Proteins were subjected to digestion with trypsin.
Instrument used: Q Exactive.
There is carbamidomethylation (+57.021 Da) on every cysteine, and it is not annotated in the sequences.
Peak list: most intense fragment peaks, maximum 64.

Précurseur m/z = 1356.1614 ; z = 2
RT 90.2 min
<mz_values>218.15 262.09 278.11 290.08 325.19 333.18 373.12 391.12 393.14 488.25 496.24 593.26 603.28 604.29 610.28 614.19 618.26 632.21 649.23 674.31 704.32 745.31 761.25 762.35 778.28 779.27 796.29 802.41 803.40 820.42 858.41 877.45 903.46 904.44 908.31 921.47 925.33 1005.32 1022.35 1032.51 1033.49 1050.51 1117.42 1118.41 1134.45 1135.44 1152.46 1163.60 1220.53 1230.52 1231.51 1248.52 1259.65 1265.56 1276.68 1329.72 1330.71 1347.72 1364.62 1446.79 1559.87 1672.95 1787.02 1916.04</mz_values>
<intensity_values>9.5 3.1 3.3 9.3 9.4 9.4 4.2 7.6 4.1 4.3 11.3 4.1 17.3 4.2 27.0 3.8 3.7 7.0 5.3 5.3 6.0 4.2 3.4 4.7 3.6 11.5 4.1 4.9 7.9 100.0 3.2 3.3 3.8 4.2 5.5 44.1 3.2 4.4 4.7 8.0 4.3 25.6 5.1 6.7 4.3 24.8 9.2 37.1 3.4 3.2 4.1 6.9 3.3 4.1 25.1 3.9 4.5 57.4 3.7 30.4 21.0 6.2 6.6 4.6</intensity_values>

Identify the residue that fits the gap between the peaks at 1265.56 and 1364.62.
The separation is 99.06, consistent with valine (V) at residue mass 99.07.

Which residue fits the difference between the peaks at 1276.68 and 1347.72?
The residue mass of alanine (A) is 71.04, which matches the gap of 71.04.

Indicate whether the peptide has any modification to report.
The answer is no.

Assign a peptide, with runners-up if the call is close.
CETSGNFENLLVALLETPINYDAK
Assignment confidence: 99%

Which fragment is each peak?
820.42 y7; 1347.72 y12; 921.47 y8; 1163.60 y10; 1446.79 y13; 610.28 y5; 1050.51 y9; 1276.68 y11; 1135.44 b10-NH3; 1559.87 y14; 603.28 internal PINYD; 779.27 b7-NH3; 496.24 y4; 218.15 y2; 333.18 y3; 325.19 internal PIN; 290.08 b2; 1152.46 b10; 1032.51 y9-H2O; 803.40 y7-NH3; 632.21 b6-NH3; 1248.52 b11-NH3; 1672.95 y15; 908.31 b8-NH3; 649.23 b6; 674.31 internal PINYDA; 802.41 y7-H2O; 1022.35 b9-NH3; 1916.04 y17; 1134.45 b10-H2O; 1033.49 y9-NH3; 488.25 internal PINY; 904.44 y8-NH3; 373.12 b3-H2O; 593.26 y5-NH3; 1265.56 b11; 796.29 b7; 393.14 internal NYD; 1329.72 y12-H2O; 903.46 y8-H2O; 1364.62 b12; 1259.65 y11-NH3; 278.11 internal NY; 925.33 b8; 262.09 a2